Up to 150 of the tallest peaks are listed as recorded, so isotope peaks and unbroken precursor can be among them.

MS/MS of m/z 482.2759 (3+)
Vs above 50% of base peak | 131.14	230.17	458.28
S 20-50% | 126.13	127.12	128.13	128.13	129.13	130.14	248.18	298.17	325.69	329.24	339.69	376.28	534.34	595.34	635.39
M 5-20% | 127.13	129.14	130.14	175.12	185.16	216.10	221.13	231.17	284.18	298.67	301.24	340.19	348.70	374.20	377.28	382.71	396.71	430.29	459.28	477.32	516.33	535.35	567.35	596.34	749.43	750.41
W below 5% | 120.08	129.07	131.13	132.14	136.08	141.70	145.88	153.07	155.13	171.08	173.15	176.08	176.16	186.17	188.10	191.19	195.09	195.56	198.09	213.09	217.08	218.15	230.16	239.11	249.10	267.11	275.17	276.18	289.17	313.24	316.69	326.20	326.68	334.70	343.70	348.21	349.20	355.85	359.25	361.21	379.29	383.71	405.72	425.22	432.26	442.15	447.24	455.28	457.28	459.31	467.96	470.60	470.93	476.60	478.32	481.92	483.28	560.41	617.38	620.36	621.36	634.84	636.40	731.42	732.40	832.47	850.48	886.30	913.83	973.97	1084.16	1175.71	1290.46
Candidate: (tmt)-VEHTNTGTK(tmt)
Conf.: 0.99
Modifications: a TMT 6/10/11-plex tag on the N-terminus and a TMT 6/10/11-plex tag on K9
Molecular formula: C56[13C]8H107N15[15N]2O20
Error: -2.0 ppm
Share of listed intensity explained: 76%
Explained peaks: 376.28 [y(1)] | 477.32 [y(2)] | 534.34 [y(3)] | 635.39 [y(4)] | 749.43 [y(5)] | 850.48 [y(6)] | 329.24 [b(1)] | 458.28 [b(2)] | 595.34 [b(3)] | 298.17 [b(3)^2] | 348.70 [b(4)^2] | 405.72 [b(5)^2] | 359.25 [y(1)-NH3] | 459.31 [y(2)-H2O] | 230.16 [y(2)-H2O^2] | 516.33 [y(3)-H2O] | 617.38 [y(4)-H2O] | 731.42 [y(5)-H2O] | 732.40 [y(5)-NH3] | 832.47 [y(6)-H2O] | 289.17 [b(3)-H2O^2] | 339.69 [b(4)-H2O^2] | 396.71 [b(5)-H2O^2] | 447.24 [b(6)-H2O^2] | 301.24 [a(1)] | 430.29 [a(2)] | 567.35 [a(3)] | 476.60 [p-NH3^3] | 188.10 [int. TN-CO] | 198.09 [int. TN-H2O] | 216.10 [int. TN] | 239.11 [int. HT] | 249.10 [int. EH-H2O] | 267.11 [int. EH] | 230.17 [intact tag] | 126.13 [reporter] | 127.12 [reporter] | 127.13 [reporter] | 128.13 [reporter] | 128.13 [reporter] | 129.13 [reporter] | 129.14 [reporter] | 130.14 [reporter] | 130.14 [reporter] | 131.13 [reporter] | 131.14 [reporter] | 132.14 [reporter iso1] | 231.17 [intact tag iso1] | 298.67 [b(3)^2 iso1] | 340.19 [b(4)-H2O^2 iso1] | 349.20 [b(4)^2 iso1] | 377.28 [y(1) iso1] | 459.28 [b(2) iso1] | 478.32 [y(2) iso1] | 535.35 [y(3) iso1] | 596.34 [b(3) iso1] | 636.40 [y(4) iso1]

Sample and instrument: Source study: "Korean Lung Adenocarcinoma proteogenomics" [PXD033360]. This sample is of Homo sapiens origin. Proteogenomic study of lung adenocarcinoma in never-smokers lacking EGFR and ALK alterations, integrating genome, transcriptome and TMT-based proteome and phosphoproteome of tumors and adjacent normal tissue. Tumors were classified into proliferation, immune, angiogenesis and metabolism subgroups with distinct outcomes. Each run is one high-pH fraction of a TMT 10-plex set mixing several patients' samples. The protease used was trypsin. Recorded with HCD fragmentation (instrument: Q Exactive).